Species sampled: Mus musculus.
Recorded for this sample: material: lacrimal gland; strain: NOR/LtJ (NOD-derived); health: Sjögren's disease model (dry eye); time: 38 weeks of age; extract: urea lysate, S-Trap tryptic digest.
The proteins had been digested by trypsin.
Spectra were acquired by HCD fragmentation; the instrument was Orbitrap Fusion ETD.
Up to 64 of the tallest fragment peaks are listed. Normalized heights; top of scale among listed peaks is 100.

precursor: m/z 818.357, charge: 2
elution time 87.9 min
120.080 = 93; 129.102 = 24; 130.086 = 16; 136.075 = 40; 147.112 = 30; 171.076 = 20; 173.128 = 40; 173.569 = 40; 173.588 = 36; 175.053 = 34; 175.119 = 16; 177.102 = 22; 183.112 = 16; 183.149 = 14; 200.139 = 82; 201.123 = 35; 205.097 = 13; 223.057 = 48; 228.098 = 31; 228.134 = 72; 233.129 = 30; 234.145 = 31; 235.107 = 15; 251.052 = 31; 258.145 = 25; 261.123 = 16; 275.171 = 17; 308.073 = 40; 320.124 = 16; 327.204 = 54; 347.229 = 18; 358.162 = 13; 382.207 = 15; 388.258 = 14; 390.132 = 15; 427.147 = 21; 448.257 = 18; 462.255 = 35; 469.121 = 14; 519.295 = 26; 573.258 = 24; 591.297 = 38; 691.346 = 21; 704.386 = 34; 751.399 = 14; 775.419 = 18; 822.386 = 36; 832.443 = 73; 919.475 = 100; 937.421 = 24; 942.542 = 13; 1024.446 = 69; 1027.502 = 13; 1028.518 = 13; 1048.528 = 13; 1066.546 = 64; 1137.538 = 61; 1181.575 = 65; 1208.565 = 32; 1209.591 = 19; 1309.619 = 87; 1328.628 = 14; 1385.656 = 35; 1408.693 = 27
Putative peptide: TC(+45.99)GFDFSGALEDISK
Confidence: 99%
Runners-up: none in contention
PTMs: methylthio (MMTS) blocking on C2; Elemental formula: C70H106N16O25S2; Backbone bonds with an ion: 13 of 14; Protein match: Aspartate aminotransferase, mitochondrial (Got2, P05202); Residues: 186-200; Observed mass: 1634.699 Da; Residues the ladder does not order: T1-C2
Fragment annotation:
y9	919.475
Imm-F	120.080
y8	832.443
y11	1181.575
y10	1066.546
a2	223.057
b3	308.073
y5	591.297
y13	1385.656
y4	462.255
y6	704.386
b2	251.052
y2	234.145
y1	147.112
y1-H2O	129.102
y3	347.229
y7	775.419
int. GFD	320.124
y1-NH3	130.086
int. C(+45.99)GFD	469.121
y12	1328.628
int. LED	358.162
y10-H2O	1048.528
Likely interfering peptide: NLVTALSDMGDMLQK, charge 2, m/z 818.41; its peaks: b2 228.134, y2 275.171, b3 327.204, y3 388.258, y4 519.295, y6 691.346, y7 822.386, y9 1024.446, y11 1208.565, y12 1309.619